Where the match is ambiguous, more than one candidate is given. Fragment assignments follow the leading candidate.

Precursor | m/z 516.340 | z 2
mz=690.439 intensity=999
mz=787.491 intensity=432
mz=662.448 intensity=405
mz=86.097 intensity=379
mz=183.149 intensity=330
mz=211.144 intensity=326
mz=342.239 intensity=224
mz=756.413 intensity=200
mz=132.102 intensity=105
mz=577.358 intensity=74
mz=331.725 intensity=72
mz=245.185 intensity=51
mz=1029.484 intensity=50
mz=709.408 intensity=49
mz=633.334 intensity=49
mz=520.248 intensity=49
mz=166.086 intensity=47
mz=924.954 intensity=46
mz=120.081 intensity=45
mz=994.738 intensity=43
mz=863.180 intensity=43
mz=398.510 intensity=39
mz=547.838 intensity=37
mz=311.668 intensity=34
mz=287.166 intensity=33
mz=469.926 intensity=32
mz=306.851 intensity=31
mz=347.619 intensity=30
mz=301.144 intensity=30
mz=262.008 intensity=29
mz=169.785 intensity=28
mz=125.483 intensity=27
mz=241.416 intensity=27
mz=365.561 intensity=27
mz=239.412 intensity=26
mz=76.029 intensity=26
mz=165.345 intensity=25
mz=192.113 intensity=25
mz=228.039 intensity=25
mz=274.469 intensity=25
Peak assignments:
132.102	y1+ +I
245.185	y2+ +L
342.239	y3+ +P
577.358	b5+
690.439	b6+ +I
787.491	b7+ +P
662.448	a6+
183.149	internal IP-CO
211.144	internal IP
86.097	imm L/I
Rank 1: HRLGLIPLI (prob. 98%)
Elemental formula: C49H86N14O10 | Calculated monoisotopic mass: 1030.6651 Da | Intensity explained: 73% | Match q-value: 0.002 | Taxon: Homo sapiens | Order taken from the database: H1-L5

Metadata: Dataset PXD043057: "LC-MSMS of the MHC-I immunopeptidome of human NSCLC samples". Species of origin: Homo sapiens. These peptides were analyzed without prior protease digestion. The measurements were made on orbitrap.